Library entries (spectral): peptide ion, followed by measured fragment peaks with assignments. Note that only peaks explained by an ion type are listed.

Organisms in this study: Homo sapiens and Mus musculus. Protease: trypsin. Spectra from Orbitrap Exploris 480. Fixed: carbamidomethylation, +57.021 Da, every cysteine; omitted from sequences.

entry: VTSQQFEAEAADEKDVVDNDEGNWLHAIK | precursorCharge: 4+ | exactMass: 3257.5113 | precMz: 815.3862
# mz Intensity Ion
1 120.081 49 imm(F)
2 129.102 49 y1-H2O
3 130.086 24 y1-NH3
4 147.112 45 y1
5 159.091 31 imm(W)
6 173.092 12 int(EA-CO)
7 173.128 100 a2
8 183.112 36 b2-H2O
9 201.087 35 int(EA)
10 201.123 78 b2
11 216.097 75 int(SQ)
12 249.123 25 int(FE-CO)
13 257.124 17 int(QQ)
14 260.196 19 y2
15 270.144 22 b3-H2O
16 277.118 35 int(FE)
17 322.187 17 int(LHA)
18 331.234 38 y3
19 344.156 28 int(SQQ)
20 348.155 14 int(FEA)
21 387.164 11 int(QFE-H2O)
22 405.176 10 int(QFE)
23 445.204 11 int(TSQQ)
24 468.292 63 y4
25 469.763 10 y8++
26 544.272 11 b5
27 581.376 32 y5
28 767.455 24 y6
29 881.498 14 y7
30 938.519 53 y8
31 991.486 12 y17++
32 1048.997 11 y18++
33 1067.564 27 y9
34 1084.521 16 y19++
35 1111.521 12 y20-NH3++
36 1120.034 24 y20++
37 1176.048 11 y21-NH3++
38 1182.591 18 y10
39 1184.559 14 y21++
40 1211.562 12 y22-NH3++
41 1220.074 24 y22++
42 1284.593 16 y23++
43 1296.633 25 y11
44 1358.131 12 y24++
45 1411.658 40 y12
46 1510.727 22 y13
47 1724.821 11 y15
Est. probability: 99%

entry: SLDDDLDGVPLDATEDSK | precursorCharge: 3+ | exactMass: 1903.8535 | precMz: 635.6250
# mz Intensity Ion
1 129.102 32 y1-H2O
2 130.086 8 y1-NH3
3 147.113 17 y1
4 173.128 92 a2
5 183.149 92 int(PL-CO)
6 201.123 35 b2
7 211.144 26 int(PL)
8 216.134 8 y2-H2O
9 229.118 17 int(LD)
10 231.061 13 int(DD)
11 234.144 59 y2
12 298.139 7 b3-H2O
13 316.149 10 b3
14 326.171 39 int(PLD)
15 344.145 13 int(LDD)
16 346.087 31 int(DDD)
17 346.124 9 int(TED)
18 349.172 23 y3
19 397.208 17 int(PLDA)
20 413.167 8 b4-H2O
21 431.176 11 b4
22 459.172 19 int(LDDD)
23 478.214 18 y4
24 479.224 5 y9-H2O++
25 488.235 41 y9++
26 498.256 6 int(PLDAT)
27 528.193 20 b5-H2O
28 546.204 19 b5
29 579.262 28 y5
30 627.296 5 int(PLDATE)
31 632.286 6 y6-H2O
32 641.276 7 b6-H2O
33 650.298 33 y6
34 659.289 8 b6
35 747.315 8 y7-H2O
36 756.303 6 b7-H2O
37 765.325 93 y7
38 813.325 9 b8-H2O
39 831.334 12 b8
40 878.408 48 y8
41 957.450 9 y9-H2O
42 975.461 100 y9
Est. probability: 99%

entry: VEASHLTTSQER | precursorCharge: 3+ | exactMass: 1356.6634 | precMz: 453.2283
# mz Intensity Ion
1 158.092 4 y1-NH3
2 175.119 26 y1
3 187.144 30 int(LT-CO)
4 197.103 9 int(SH-CO)
5 201.123 42 a2
6 215.139 8 int(LT)
7 223.155 12 int(HL-CO)
8 225.098 21 int(SH)
9 229.118 16 b2
10 251.150 14 int(HL)
11 278.124 10 int(ASH-H2O)
12 296.135 19 int(ASH)
13 304.162 4 y2
14 338.182 7 int(SHL)
15 409.219 5 int(ASHL)
16 425.178 11 int(EASH)
17 432.221 4 y3
18 477.243 8 y8-H2O++
19 486.249 25 y8++
20 519.252 19 y4
21 529.765 6 y9++
22 556.277 4 y10-H2O++
23 565.281 7 y10++
24 620.299 30 y5
25 629.806 7 y11++
26 703.335 6 y6-H2O
27 721.347 100 y6
28 816.419 8 y7-H2O
29 834.430 71 y7
30 971.489 7 y8
31 1058.524 4 y9
Est. probability: 99%